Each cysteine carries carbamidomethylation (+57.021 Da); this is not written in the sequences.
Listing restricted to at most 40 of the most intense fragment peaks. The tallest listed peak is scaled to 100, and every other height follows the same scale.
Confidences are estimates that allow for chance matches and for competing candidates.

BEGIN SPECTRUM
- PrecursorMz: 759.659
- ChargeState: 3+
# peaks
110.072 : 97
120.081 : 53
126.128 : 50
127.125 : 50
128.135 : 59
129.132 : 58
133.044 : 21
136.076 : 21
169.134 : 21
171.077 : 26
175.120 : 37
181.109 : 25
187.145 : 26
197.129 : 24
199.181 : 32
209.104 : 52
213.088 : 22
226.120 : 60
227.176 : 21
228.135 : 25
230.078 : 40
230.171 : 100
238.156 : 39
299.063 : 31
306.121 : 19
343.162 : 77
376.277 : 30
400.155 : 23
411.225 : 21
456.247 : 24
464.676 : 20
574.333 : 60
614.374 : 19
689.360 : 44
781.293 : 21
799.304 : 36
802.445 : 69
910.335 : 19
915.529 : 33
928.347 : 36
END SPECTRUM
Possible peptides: no confident match

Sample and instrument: The sample is from Mus musculus. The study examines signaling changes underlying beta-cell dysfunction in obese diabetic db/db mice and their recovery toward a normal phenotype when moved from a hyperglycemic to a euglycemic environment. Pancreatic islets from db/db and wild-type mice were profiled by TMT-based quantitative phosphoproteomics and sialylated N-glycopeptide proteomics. Sample details: strain: C57BL/6J; material: pancreatic islets.